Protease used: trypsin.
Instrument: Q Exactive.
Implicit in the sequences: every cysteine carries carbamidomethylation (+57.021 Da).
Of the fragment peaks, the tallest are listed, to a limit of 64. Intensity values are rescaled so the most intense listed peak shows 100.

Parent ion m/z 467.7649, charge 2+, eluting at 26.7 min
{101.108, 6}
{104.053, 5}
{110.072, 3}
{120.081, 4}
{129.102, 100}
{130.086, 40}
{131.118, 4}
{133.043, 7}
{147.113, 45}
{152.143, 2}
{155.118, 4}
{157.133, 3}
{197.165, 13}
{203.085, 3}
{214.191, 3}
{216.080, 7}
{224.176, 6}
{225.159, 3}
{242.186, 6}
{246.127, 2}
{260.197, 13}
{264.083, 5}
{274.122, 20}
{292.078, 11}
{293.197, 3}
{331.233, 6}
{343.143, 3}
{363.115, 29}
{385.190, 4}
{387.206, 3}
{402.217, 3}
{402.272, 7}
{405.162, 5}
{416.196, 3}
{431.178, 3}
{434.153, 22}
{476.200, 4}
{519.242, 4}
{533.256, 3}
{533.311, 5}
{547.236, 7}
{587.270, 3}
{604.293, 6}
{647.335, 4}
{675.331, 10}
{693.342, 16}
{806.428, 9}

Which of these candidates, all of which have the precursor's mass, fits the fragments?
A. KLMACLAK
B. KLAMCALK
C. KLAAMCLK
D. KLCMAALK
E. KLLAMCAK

The answer is D. Counting the matched b and y ions gives 6 for A, 8 for B, 6 for C, 12 for D and 4 for E.

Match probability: 99%
Peaks accounted for: 147.113 (y(1)) | 260.197 (y(2)) | 331.233 (y(3)) | 402.272 (y(4)) | 533.311 (y(5)) | 693.342 (y(6)) | 806.428 (y(7)) | 242.186 (b(2)) | 402.217 (b(3)) | 533.256 (b(4)) | 604.293 (b(5)) | 675.331 (b(6)) | 129.102 (y(1)-H2O) | 130.086 (y(1)-NH3) | 224.176 (b(2)-H2O) | 225.159 (b(2)-NH3) | 385.190 (b(3)-NH3) | 587.270 (b(5)-NH3) | 101.108 (a(1)) | 214.191 (a(2)) | 647.335 (a(6)) | 203.085 (internal MA) | 246.127 (internal LC-CO) | 264.083 (internal CM-CO) | 274.122 (internal LC) | 292.078 (internal CM) | 363.115 (internal CMA) | 387.206 (internal MAAL) | 405.162 (internal LCM) | 434.153 (internal CMAA) | 476.200 (internal LCMA) | 104.053 (imm. M) | 133.043 (imm. C(cam))